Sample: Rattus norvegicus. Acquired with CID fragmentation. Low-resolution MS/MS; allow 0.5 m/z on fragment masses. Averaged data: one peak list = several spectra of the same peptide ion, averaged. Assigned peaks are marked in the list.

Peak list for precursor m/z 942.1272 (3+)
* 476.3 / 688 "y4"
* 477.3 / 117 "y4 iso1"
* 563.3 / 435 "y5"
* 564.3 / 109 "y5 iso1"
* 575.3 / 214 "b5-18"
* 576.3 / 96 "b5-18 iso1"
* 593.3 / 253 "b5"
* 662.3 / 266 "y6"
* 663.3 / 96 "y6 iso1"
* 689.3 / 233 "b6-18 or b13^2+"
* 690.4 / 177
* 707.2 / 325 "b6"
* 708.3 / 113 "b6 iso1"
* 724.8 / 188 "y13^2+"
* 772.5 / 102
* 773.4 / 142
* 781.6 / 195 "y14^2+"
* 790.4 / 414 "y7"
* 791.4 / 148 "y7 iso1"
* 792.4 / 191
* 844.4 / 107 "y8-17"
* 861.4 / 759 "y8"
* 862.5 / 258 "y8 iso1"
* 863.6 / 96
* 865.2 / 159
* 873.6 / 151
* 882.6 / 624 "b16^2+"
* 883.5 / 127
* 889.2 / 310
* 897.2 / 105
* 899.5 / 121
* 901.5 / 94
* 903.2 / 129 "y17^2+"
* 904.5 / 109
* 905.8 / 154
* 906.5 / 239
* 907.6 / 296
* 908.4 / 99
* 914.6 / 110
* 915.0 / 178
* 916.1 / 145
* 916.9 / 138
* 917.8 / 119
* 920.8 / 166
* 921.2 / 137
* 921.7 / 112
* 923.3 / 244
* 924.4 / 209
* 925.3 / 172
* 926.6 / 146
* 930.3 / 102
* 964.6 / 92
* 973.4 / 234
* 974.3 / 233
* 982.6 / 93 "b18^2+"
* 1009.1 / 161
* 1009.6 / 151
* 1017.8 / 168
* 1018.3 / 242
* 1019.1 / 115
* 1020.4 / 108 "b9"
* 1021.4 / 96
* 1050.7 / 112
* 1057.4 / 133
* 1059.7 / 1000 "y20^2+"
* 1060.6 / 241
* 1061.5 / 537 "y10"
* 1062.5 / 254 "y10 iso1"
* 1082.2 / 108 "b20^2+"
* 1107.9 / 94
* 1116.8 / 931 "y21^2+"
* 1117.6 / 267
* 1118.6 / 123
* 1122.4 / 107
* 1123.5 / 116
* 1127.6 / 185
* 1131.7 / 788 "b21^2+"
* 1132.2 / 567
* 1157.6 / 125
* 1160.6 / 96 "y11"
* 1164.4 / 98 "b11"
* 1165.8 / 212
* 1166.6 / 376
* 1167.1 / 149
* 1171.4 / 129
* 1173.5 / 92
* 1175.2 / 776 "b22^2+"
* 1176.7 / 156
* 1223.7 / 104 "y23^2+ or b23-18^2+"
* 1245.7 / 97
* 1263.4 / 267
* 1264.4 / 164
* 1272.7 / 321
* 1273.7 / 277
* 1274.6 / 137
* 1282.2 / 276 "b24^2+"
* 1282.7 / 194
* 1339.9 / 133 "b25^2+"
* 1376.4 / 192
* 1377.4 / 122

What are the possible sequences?
TYNTINPTDGSVIC(+57.02)QVSLAQVSDVDK (confidence 99%)

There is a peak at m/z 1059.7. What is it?
The peak at m/z 1059.7 is the ion y20^2+, which here means the last 20 residues (PTDGSVICQVSLAQVSDVDK), charge 2+.

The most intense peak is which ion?
mz=1059.7; ion=y20^2+; description=the last 20 residues (PTDGSVICQVSLAQVSDVDK), charge 2+

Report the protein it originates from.
Cytosolic 10-formyltetrahydrofolate dehydrogenase (Aldh1l1, P28037), residues 438 to 463.

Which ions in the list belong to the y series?
y4, y5, y6, y7, y8, y10, y11, y13, y14, y17, y20 and y21.